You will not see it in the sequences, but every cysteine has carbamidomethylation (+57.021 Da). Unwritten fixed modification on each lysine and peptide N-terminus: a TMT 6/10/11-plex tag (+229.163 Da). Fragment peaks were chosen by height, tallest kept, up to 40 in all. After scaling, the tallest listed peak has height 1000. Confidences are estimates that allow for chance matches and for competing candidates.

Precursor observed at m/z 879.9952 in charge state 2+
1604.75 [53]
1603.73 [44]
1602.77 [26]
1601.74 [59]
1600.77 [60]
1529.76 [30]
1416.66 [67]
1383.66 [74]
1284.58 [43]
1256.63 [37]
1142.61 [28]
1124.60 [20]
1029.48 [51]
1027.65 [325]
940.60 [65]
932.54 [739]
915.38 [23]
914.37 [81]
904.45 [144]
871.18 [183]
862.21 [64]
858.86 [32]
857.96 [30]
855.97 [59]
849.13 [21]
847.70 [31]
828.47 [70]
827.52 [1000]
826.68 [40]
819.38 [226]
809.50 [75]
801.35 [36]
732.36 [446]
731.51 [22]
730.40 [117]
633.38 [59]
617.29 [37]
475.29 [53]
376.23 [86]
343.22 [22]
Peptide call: LCNDSLPPGTVK (very strong, 99%)
Mods: only the fixed ones; Chemical formula: C71[13C]8H133N17[15N]2O23S; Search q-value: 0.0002; Taxon: Homo sapiens; Neutral mass: 1757.976 Da; Order not shown by the fragments: C2-N3, G9-T10
Peak labels:
1604.75 [53] "?"
1603.73 [44] "?"
1602.77 [26] "?"
1601.74 [59] "?"
1600.77 [60] "?"
1529.76 [30] "?"
1416.66 [67] "y11"
1383.66 [74] "b11"
1284.58 [43] "b10"
1256.63 [37] "?"
1142.61 [28] "y9"
1124.60 [20] "y9-H2O"
1029.48 [51] "b7"
1027.65 [325] "y8"
940.60 [65] "y7"
932.54 [739] "b6"
915.38 [23] "?"
914.37 [81] "b6-H2O"
904.45 [144] "a6"
871.18 [183] "prec-H2O^2"
862.21 [64] "?"
858.86 [32] "?"
857.96 [30] "?"
855.97 [59] "?"
849.13 [21] "?"
847.70 [31] "?"
828.47 [70] "y6 M+1"
827.52 [1000] "y6"
826.68 [40] "?"
819.38 [226] "b5"
809.50 [75] "y6-H2O"
801.35 [36] "b5-H2O"
732.36 [446] "b4"
731.51 [22] "y5 M+1"
730.40 [117] "y5"
633.38 [59] "y4"
617.29 [37] "b3"
475.29 [53] "?"
376.23 [86] "y1"
343.22 [22] "b1"

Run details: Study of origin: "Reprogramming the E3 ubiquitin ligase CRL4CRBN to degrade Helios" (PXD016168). Sample organism: Homo sapiens. Sample details: run type: fraction series; strain: Jurkat; material: cells; health: T-cell acute lymphoblastic leukemia cell line; time: 4 hours; tmt channels: vehicle (DMSO) x3, ALV1 1 µM, ALV2 1 µM; fraction: 5. Digestion was done with trypsin. Peptides were fragmented with CID and the spectra were recorded on Orbitrap Fusion Lumos. MS2 resolution: low (0.5 m/z tolerance).